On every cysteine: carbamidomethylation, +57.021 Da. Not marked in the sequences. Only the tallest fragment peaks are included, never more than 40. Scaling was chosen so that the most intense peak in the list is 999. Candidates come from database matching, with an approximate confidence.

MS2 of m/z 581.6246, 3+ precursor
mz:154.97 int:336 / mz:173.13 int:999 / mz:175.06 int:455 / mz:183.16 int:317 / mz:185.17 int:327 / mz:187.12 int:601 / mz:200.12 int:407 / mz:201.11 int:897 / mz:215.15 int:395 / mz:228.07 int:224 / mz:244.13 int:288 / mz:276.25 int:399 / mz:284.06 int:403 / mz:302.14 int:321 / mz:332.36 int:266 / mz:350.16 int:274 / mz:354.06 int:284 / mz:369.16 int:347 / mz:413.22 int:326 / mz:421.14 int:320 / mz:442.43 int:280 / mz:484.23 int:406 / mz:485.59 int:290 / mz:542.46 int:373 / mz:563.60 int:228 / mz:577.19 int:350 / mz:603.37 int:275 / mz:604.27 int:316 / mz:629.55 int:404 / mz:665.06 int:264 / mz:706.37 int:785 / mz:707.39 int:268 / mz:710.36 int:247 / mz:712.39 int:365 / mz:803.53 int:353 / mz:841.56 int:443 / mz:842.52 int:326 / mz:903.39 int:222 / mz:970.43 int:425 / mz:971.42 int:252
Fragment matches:
173.13 a2+
201.11 b2+
175.06 y1+
841.56 y7+
970.43 y8+
484.23 y4+
629.55 y11++
276.25 y2+
542.46 y9++
712.39 y6+
413.22 y3+
302.14 b3+
485.59 y8++
665.06 y12++
971.42 y8+ iso1
Rank 1: AETLASSLQ(deam)EDLAHTR (99%)
Mods: deamidation on Q9
Formula: C72H119N21O29
Taxon: Homo sapiens
Measured neutral mass: 1741.852 Da
Order not shown by the fragments: A1-E2, D11-L12

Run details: Organism(s): Homo sapiens. Conditions of this sample: strain: iPSC-derived neural progenitor line GM8330-8; material: nuclear fraction; treatment: CHD8 immunoprecipitation (antibody NB100-60418, C-terminal); extract: co-immunoprecipitate, in-gel trypsin digest. Peptides were produced with trypsin as the protease. The measurements used Orbitrap Fusion as the mass spectrometer and HCD for fragmentation. Fragment masses are of low resolution, good to about 0.5 m/z.